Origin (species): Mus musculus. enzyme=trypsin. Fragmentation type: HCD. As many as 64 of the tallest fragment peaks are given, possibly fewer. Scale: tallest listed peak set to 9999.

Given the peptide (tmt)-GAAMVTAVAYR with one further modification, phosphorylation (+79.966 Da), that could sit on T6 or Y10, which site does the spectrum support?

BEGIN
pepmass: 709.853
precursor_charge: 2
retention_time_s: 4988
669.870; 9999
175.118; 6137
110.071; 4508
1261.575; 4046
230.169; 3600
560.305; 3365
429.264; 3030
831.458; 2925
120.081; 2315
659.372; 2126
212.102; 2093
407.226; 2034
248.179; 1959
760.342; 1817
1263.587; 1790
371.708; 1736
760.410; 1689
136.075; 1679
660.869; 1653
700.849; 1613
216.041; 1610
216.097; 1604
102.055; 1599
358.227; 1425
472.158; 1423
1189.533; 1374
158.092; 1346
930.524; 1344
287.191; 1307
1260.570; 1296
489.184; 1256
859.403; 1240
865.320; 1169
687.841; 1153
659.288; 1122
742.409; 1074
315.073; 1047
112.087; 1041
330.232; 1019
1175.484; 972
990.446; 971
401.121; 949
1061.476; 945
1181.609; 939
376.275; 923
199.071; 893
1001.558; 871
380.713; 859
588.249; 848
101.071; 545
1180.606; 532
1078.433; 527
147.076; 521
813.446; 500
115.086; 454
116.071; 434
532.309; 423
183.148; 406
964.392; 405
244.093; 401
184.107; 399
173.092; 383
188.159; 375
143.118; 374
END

Y10 bears the modification, and the peptide is (tmt)-GAAMVTAVAY(ph)R. y3 at 489.184, b7 at 831.458 and b8 at 930.524 can be explained by Y10 but not by T6.

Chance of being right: 99%
Ion assignments: 175.118 y1, 489.184 y3, 588.249 y4, 659.288 y5, 760.342 y6, 859.403 y7, 990.446 y8, 1061.476 y9, 287.191 b1, 358.227 b2, 429.264 b3, 560.305 b4, 659.372 b5, 831.458 b7, 930.524 b8, 1001.558 b9, 158.092 y1-NH3, 401.121 y2-NH3, 472.158 y3-NH3, 742.409 b6-H2O, 813.446 b7-H2O, 330.232 a2, 532.309 a4, 660.869 precursor-H3PO4++, 700.849 precursor-H2O++, 173.092 TA internal, 315.073 AY(ph) internal, 112.087 R-NH3 immonium, 136.075 Y immonium, 216.041 Y(ph) immonium, 230.169 tag ion